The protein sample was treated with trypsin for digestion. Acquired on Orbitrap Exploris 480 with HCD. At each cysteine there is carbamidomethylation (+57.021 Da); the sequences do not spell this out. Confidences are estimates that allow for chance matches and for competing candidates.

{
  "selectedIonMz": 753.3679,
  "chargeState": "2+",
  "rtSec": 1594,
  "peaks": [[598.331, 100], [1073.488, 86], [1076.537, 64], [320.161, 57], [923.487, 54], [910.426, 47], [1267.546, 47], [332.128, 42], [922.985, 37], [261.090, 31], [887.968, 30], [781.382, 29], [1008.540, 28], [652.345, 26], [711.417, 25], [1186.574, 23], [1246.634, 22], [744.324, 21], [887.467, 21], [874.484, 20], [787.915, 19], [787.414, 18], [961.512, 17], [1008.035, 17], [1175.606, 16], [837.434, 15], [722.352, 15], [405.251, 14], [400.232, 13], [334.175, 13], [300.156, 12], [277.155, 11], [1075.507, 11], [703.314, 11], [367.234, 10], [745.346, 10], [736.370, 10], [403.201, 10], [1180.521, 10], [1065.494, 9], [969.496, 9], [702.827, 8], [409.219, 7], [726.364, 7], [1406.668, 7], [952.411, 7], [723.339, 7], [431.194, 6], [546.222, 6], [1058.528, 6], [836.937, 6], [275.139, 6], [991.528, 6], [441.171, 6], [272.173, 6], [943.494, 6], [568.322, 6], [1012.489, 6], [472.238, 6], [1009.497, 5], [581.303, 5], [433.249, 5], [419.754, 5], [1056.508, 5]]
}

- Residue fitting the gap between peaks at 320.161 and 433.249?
  The interval measures 113.088 and matches leucine or isoleucine (L/I), residue mass 113.084.

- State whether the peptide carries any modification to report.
  No, none.

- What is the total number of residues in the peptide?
  It contains 13 residues.

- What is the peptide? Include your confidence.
  1. VGYLYEEGSVFSR: 99%

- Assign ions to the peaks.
  409.219 y3, 652.345 y6, 781.382 y7, 910.426 y8, 1073.488 y9, 1186.574 y10, 1406.668 y12, 320.161 b3, 433.249 b4, 405.251 a4, 334.175 int. GYL

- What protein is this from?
  Non-ribosomal peptide synthase/polyketide synthase (MXAN_4299, Q1D4E9), residues 1355 to 1367.